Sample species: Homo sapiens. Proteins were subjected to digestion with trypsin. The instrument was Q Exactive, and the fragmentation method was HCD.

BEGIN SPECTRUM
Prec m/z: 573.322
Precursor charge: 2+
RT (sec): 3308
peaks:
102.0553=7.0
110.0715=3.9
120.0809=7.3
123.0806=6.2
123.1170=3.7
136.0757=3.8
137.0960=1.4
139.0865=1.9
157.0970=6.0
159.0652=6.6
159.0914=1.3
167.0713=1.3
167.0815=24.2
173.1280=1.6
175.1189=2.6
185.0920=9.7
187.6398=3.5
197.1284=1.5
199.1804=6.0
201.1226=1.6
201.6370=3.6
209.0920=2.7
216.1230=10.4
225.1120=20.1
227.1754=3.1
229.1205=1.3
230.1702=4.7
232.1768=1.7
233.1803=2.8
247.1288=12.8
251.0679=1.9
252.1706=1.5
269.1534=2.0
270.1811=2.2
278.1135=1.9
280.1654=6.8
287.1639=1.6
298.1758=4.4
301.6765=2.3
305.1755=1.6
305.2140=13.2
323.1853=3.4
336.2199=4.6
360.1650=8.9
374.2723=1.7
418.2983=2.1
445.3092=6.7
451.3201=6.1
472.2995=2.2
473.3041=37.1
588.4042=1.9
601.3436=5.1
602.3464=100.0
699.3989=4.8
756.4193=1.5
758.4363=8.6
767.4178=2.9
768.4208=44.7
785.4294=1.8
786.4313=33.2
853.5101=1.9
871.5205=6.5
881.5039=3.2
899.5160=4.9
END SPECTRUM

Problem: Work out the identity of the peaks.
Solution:
102.06	immonium E
157.10	internal PS-CO
167.08	internal PS-H2O
173.13	internal SL-CO
185.09	internal PS
199.18	internal LL-CO
201.12	internal SL
227.18	internal LL
229.12	y2-H2O
247.13	y2
280.17	internal PSL-H2O
298.18	internal PSL
305.21	tag ion
374.27	a1
445.31	a2
473.30	b2
602.35	b3
699.40	b4
758.44	a5
768.42	b5-H2O
786.43	b5
871.52	a6
881.50	b6-H2O
899.52	b6

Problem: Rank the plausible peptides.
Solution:
1. [TMTpro]-PAEPSLLD | 0.95

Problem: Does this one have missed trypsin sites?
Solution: Zero.

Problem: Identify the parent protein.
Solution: Dynamin-2 (DNM2, P50570), residues 863 to 870.